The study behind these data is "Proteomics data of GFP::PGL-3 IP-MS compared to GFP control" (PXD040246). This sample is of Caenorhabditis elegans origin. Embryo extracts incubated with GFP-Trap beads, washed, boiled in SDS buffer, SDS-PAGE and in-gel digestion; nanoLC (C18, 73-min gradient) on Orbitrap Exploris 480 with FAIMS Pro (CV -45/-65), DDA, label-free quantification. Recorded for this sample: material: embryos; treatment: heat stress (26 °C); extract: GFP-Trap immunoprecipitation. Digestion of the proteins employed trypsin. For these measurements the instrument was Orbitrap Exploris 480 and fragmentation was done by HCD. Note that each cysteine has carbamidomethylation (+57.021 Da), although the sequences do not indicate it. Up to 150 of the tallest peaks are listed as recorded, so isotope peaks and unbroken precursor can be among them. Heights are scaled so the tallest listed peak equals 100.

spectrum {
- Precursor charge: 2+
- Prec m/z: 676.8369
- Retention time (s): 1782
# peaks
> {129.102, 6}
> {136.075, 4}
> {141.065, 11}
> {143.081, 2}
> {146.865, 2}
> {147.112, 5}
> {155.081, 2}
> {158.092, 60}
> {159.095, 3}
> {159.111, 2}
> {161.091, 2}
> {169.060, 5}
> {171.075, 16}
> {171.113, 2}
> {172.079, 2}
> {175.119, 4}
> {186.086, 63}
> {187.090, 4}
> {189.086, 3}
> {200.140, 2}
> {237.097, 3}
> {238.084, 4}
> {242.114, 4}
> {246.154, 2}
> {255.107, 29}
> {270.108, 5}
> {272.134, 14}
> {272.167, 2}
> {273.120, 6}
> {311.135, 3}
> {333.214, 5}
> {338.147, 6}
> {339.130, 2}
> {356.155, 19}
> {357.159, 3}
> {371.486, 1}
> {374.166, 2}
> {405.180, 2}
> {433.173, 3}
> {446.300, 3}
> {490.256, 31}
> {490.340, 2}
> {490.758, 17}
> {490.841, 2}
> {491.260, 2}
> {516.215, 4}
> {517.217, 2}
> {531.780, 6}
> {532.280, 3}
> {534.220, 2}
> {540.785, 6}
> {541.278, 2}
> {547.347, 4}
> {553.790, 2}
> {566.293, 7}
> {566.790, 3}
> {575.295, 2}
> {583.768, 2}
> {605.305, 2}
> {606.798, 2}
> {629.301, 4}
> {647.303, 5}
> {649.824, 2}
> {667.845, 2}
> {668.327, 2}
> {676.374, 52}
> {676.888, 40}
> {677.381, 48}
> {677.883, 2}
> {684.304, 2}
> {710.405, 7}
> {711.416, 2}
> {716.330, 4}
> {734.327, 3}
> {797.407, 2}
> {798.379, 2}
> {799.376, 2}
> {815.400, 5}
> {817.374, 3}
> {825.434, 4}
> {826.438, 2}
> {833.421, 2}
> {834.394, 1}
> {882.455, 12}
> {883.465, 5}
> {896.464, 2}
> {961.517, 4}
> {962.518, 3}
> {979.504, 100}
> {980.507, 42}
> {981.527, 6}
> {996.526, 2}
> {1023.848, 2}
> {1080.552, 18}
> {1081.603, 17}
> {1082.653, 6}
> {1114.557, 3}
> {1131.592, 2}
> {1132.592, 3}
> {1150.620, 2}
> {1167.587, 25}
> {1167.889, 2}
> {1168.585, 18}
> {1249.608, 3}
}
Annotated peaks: 147.11 (y1+), 333.21 (y3+), 446.30 (y4+), 547.35 (y5+), 710.41 (y6+), 825.43 (y7+), 882.46 (y8+), 979.50 (y9+), 490.26 (y9++), 1080.55 (y10+), 540.79 (y10++), 1167.59 (y11+), 186.09 (b2+), 273.12 (b3+), 374.17 (b4+), 129.10 (y1-H2O+), 531.78 (y10-H2O++), 575.30 (y11-H2O++), 169.06 (b2-NH3+), 255.11 (b3-H2O+), 356.16 (b4-H2O+), 158.09 (a2+), 668.33 (parent-NH3++), 155.08 (PG internal), 161.09 (ST-CO internal), 171.08 (ST-H2O internal), 189.09 (ST internal), 270.11 (PGD internal), 433.17 (PGDY internal), 534.22 (PGDYT internal), 647.30 (PGDYTL internal), 136.08 (imm(Y)), 159.10 (a2+ iso1), 172.08 (ST-H2O internal iso1), 187.09 (b2+ iso1), 357.16 (b4-H2O+ iso1), 490.76 (y9++ iso1), 491.26 (y9++ iso2), 532.28 (y10-H2O++ iso1), 826.44 (y7+ iso1), 883.47 (y8+ iso1), 980.51 (y9+ iso1), 1168.59 (y11+ iso1)
Matches:
1. NASTPGDYTLSVK (99%)
Modified residues: none | Mass error: -2.0 ppm | Explained intensity: 63% | Cleavages seen: 10 of 12 | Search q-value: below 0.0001 | Source protein: Phosphoinositide 3-kinase adapter subunit (aap-1, G5EDP9) | Position in protein: 46-58 | Neutral mass: 1351.659 Da